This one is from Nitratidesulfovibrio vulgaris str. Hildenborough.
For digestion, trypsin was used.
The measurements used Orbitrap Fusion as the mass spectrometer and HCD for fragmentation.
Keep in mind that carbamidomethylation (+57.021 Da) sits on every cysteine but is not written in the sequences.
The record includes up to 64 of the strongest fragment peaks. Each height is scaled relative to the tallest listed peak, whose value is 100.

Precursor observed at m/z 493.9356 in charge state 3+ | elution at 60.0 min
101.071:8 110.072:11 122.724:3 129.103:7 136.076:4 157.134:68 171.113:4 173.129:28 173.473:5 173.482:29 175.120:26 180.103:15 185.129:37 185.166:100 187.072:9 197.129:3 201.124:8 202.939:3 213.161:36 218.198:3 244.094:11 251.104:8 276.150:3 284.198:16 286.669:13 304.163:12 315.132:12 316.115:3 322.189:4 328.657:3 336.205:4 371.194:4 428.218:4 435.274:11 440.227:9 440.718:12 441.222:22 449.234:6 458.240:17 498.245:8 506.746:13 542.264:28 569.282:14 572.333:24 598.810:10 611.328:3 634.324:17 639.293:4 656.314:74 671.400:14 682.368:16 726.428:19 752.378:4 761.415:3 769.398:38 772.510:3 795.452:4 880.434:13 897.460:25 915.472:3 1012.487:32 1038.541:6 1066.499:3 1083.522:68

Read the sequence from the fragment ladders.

The precursor ion (m/z 493.9356, charge 3+) has a neutral mass of 1478.785 Da.

With water plus a proton (19.018) as the starting point, the y ladder from the C-terminus reads:
y1 175.120: +156.102 = R
y2 304.163: +129.043 = E
y3 441.222: +137.059 = H
y4 569.282: +128.060 = Q
y5 656.314: +87.032 = S
y6 769.398: +113.084 = L/I
y7 897.460: +128.062 = Q
y8 1012.487: +115.027 = D
y9 1083.522: +71.035 = A
Step from the last y ion to MH+: 396.27 = a gap (residues unknown)

The b series goes from the N-terminus, and its starting value is a proton (1.007):
b2 213.161: +212.154 = a gap (could be L/I + V, in either order)
b3 284.198: +71.037 = A

Given the precursor mass, the b ion at 284.198 and the y ion at 1083.522 break bonds that are 113.08 apart: L/I

Combined: {212.154}ALADQLSQHER. These steps give only the mass of each gap. Leu and Ile weigh the same, so both are written L.

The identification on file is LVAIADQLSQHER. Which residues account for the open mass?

The gap of 212.154 is LV, calculated 212.152.
The whole peptide comes to 1478.784 Da, against 1478.785 measured.

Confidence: firm, 99%
Peak labels: y1 at 175.120 | y2 at 304.163 | y3 at 441.222 | y4 at 569.282 | y5 at 656.314 | y5 2+ at 328.657 | y6 at 769.398 | y7 at 897.460 | y7 2+ at 449.234 | y8 at 1012.487 | y8 2+ at 506.746 | y9 at 1083.522 | y9 2+ at 542.264 | y10 2+ at 598.810 | y11 2+ at 634.324 | b2 at 213.161 | b3 at 284.198 | y5-NH3 at 639.293 | y6-NH3 at 752.378 | y7-NH3 at 880.434 | y7-H2O 2+ at 440.227 | y7-NH3 2+ at 440.718 | y9-NH3 at 1066.499 | a2 at 185.166 | int AI-CO at 157.134 | int VA at 171.113 | int AI at 185.129 | int AD at 187.072 | int DQ at 244.094 | int ADQ at 315.132 | int AIAD at 371.194 | int IADQ at 428.218 | immonium Q at 101.071 | immonium H at 110.072
Probably mixed in: TVIEDGAIAIHEGR (3+), giving b2 at 201.124 | y4 at 498.245 | y5 at 611.328 | y6 at 682.368 | y7 at 795.452 | y10 at 1038.541